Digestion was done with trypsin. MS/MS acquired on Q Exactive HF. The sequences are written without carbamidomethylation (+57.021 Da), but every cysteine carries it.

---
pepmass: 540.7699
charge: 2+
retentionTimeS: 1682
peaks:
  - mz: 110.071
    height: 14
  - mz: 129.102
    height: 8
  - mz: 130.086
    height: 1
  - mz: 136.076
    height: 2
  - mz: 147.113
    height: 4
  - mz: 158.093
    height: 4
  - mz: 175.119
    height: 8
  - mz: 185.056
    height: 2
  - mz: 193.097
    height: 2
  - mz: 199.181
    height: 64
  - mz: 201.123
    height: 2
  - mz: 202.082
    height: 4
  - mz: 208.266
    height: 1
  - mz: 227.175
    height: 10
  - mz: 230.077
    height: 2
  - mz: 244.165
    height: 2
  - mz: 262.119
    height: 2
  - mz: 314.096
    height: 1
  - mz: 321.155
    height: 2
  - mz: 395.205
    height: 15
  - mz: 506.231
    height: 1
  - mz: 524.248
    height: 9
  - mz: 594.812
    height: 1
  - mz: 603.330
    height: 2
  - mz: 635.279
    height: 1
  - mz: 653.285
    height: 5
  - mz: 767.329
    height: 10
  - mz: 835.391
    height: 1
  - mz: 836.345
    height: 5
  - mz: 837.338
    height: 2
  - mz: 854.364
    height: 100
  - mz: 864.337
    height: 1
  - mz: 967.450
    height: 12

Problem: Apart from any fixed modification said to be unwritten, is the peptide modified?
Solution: No, none.

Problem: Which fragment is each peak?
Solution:
854.364: y7
199.181: a2
395.205: y3
967.450: y8
227.175: b2
767.329: y6
524.248: y4
175.119: y1
836.345: y7-H2O
653.285: y5
202.082: int(SN)
158.093: y1-NH3
201.123: int(IS)
837.338: y7-NH3
321.155: y2-NH3
136.076: immonium Y
506.231: y4-H2O
635.279: y5-H2O

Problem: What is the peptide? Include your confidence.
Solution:
* IISNEEGYR (99%)

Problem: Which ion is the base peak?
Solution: The peak at m/z 854.364 comes from y7, that is, the last 7 residues (SNEEGYR), charge 1+.

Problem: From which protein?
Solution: Dipeptidyl peptidase 4 (DPP4, P27487), residues 374 to 382.